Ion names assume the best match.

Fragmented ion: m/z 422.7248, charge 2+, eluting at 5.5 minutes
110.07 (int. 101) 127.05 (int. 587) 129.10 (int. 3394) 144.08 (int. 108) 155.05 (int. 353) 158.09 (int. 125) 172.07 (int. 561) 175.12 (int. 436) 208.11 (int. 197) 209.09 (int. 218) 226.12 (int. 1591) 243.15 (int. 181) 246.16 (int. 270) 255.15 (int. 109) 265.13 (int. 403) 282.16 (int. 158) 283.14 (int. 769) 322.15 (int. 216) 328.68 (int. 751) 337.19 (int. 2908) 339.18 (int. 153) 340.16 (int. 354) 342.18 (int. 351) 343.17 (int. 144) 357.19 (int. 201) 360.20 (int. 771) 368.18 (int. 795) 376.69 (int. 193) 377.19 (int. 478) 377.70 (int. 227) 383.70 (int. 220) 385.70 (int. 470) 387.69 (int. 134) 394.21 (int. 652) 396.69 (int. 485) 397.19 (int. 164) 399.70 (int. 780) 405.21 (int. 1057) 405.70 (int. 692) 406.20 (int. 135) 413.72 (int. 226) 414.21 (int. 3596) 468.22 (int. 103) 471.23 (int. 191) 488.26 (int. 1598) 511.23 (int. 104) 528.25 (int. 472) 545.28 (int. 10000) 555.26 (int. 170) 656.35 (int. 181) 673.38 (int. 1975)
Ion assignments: y1+ +R = 175.12, y2+ +A = 246.16, y3+ +N = 360.20, y4+ +Q = 488.26, y5+ +G = 545.28, y6+ +K = 673.38, y6++ = 337.19, y7++ +N = 394.21, b2+ +GN = 172.07, b4+ +KG = 357.19, y1-NH3+ = 158.09, y3-NH3+ = 343.17, y4-NH3+ = 471.23, y5-NH3+ = 528.25, y6-NH3+ = 656.35, y6-NH3++ = 328.68, y7-NH3++ = 385.70, b2-NH3+ = 155.05, b3-H2O+ = 282.16, b3-NH3+ = 283.14, b4-H2O+ = 339.18, b4-NH3+ = 340.16, b5-NH3+ = 468.22, a2+ = 144.08, p-H2O++ = 413.72, p-NH3++ = 414.21, NK internal = 243.15
Likeliest peptide: GNKGQNAR
Chance of being right: 0.99
PTMs: none | Elemental formula: C32H57N15O12 | Monoisotopic mass: 843.4311 Da | Intensity explained: 68% | Bonds covered: 7 of 7 | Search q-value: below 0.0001 | From protein: Large ribosomal subunit protein uL15 (rplO, Q72CG1) | Residues: 34-41 | Protein's organism: Nitratidesulfovibrio vulgaris | Precursor neutral mass: 843.435 Da

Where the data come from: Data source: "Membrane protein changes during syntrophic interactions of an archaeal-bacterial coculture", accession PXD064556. The study covers Nitratidesulfovibrio vulgaris str. Hildenborough and Methanococcus maripaludis S2. Conditions of this sample: material: whole cells; medium: CCMA medium, anaerobic, 37 °C; time: stationary phase. The sample was digested using trypsin. Instrument = Orbitrap Exploris 480; fragmentation = HCD.